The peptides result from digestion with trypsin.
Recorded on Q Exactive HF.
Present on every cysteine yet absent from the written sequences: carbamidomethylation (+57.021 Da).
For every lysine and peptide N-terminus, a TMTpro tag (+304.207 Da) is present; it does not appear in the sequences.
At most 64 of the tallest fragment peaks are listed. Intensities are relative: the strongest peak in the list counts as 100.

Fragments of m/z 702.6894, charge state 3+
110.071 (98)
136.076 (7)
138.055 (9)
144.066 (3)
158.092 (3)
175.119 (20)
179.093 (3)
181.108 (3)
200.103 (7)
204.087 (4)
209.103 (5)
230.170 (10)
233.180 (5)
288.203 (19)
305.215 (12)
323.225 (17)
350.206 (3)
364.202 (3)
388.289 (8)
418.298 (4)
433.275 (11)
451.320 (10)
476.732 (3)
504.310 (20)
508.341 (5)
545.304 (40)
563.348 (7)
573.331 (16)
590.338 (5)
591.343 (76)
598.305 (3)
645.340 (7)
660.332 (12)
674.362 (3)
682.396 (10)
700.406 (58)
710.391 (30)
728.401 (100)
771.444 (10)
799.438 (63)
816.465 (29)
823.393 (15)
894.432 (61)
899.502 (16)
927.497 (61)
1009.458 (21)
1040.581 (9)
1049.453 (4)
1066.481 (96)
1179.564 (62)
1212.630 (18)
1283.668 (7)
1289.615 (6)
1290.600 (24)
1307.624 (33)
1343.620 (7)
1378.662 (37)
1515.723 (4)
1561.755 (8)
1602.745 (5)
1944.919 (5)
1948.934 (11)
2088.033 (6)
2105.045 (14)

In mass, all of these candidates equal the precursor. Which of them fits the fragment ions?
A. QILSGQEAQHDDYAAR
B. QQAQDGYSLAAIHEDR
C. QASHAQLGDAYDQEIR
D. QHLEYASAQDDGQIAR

The answer is C. Matched b and y ions by option: 2 for A, 2 for B, 23 for C and 2 for D.

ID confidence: firm, 99%
Interpreted peaks: 110.071 = Imm-H; 136.076 = Imm-Y; 158.092 = y1-NH3; 175.119 = y1; 181.108 = HA-CO internal; 200.103 = AQ internal; 209.103 = HA internal; 288.203 = y2; 305.215 = intact tag; 433.275 = b1; 504.310 = b2; 545.304 = y4; 563.348 = a3; 573.331 = b3-H2O; 591.343 = b3; 598.305 = b9-NH3++; 660.332 = y5; 700.406 = a4; 710.391 = b4-H2O; 728.401 = b4; 771.444 = a5; 799.438 = b5; 823.393 = y6; 894.432 = y7; 899.502 = a6; 927.497 = b6; 1009.458 = y8; 1040.581 = b7; 1049.453 = y9-NH3; 1066.481 = y9; 1179.564 = y10; 1212.630 = b9; 1283.668 = b10; 1289.615 = y11-H2O; 1290.600 = y11-NH3; 1307.624 = y11; 1378.662 = y12; 1515.723 = y13; 1561.755 = b12; 1602.745 = y14